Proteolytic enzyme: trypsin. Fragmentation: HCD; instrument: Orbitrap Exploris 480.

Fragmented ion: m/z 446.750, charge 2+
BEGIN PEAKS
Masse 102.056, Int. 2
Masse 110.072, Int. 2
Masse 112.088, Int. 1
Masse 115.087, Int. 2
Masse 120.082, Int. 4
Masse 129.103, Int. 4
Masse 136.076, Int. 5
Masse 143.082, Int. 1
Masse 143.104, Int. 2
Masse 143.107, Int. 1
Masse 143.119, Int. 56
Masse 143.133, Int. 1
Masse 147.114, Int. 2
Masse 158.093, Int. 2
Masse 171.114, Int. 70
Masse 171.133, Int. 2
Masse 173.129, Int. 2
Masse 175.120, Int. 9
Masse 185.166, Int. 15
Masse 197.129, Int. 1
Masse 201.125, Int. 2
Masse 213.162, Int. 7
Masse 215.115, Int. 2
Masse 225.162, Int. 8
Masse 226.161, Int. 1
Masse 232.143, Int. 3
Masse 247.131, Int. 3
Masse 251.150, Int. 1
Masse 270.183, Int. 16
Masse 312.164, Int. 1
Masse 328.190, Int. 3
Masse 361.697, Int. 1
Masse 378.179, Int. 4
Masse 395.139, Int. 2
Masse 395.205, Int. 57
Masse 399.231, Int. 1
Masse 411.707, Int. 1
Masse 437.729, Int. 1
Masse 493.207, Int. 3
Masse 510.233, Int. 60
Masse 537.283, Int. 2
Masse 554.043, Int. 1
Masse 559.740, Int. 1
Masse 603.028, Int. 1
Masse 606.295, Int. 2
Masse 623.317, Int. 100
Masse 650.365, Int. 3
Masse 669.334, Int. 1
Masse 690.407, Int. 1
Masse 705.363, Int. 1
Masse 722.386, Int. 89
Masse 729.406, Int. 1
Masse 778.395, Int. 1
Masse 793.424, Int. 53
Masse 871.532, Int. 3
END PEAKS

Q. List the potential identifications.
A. VAVLDYGR
Reliability: almost certain

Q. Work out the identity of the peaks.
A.
m/z 175.120: y1
m/z 232.143: y2
m/z 395.205: y3
m/z 510.233: y4
m/z 623.317: y5
m/z 312.164: y5^2
m/z 722.386: y6
m/z 361.697: y6^2
m/z 793.424: y7
m/z 171.114: b2
m/z 270.183: b3
m/z 158.093: y1-NH3
m/z 215.115: y2-NH3
m/z 378.179: y3-NH3
m/z 493.207: y4-NH3
m/z 606.295: y5-NH3
m/z 705.363: y6-NH3
m/z 143.119: a2
m/z 185.166: VL-CO internal
m/z 213.162: VL internal
m/z 328.190: VLD internal
m/z 112.088: imm R-NH3
m/z 136.076: imm Y

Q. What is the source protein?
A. ATP-binding cassette domain-containing protein (GFC01_05350, A0A6N7INV4, Desulfofundulus thermobenzoicus), residues 222 to 229; it is shared, with other genes numbering 1.

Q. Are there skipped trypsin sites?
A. No missed sites.